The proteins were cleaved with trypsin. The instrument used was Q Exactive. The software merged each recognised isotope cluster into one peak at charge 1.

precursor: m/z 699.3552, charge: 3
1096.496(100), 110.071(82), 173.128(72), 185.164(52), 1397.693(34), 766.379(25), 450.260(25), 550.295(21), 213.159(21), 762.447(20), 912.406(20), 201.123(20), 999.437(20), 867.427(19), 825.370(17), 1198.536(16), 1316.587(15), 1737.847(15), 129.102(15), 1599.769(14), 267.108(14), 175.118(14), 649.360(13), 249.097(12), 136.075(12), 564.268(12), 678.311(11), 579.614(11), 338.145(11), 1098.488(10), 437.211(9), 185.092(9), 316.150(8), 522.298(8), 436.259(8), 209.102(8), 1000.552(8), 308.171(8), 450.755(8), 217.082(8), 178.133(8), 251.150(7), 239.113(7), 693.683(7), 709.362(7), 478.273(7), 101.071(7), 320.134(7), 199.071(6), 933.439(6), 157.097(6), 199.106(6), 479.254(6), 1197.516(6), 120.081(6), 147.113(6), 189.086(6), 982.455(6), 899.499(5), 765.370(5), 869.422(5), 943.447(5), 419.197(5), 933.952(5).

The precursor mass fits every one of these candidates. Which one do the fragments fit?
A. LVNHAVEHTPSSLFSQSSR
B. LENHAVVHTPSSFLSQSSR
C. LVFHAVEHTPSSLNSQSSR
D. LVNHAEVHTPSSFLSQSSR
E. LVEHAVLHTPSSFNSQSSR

Answer: E (LVEHAVLHTPSSFNSQSSR). b and y ions matched to peaks: 3 for A, 2 for B, 5 for C, 3 for D and 15 for E.

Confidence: 0.99
Ion assignments: 1096.496 [y10] | 110.071 [imm(H)] | 185.164 [a2] | 450.260 [b8++] | 550.295 [b5] | 213.159 [b2] | 762.447 [b7] | 912.406 [y8] | 999.437 [y9] | 825.370 [y7] | 1316.587 [y12-H2O] | 1737.847 [y16-NH3] | 1599.769 [y15-H2O] | 267.108 [internal-EH] | 175.118 [y1] | 649.360 [b6] | 249.097 [internal-EH-H2O] | 564.268 [y5] | 678.311 [y6] | 338.145 [internal-EHA] | 437.211 [internal-VEHA] | 185.092 [internal-PS] | 522.298 [a5] | 209.102 [internal-HA] | 1000.552 [b9] | 308.171 [internal-HAV] | 251.150 [internal-LH] | 239.113 [internal-HT] | 693.683 [parent-NH3+++] | 101.071 [imm(Q)] | 320.134 [internal-EHA-H2O] | 933.439 [y17-H2O++] | 157.097 [internal-PS-CO] | 199.106 [internal-TP] | 479.254 [b4] | 1197.516 [y11] | 120.081 [imm(F)] | 899.499 [b8] | 765.370 [y14-NH3++] | 869.422 [y16-NH3++] | 933.952 [y17-NH3++]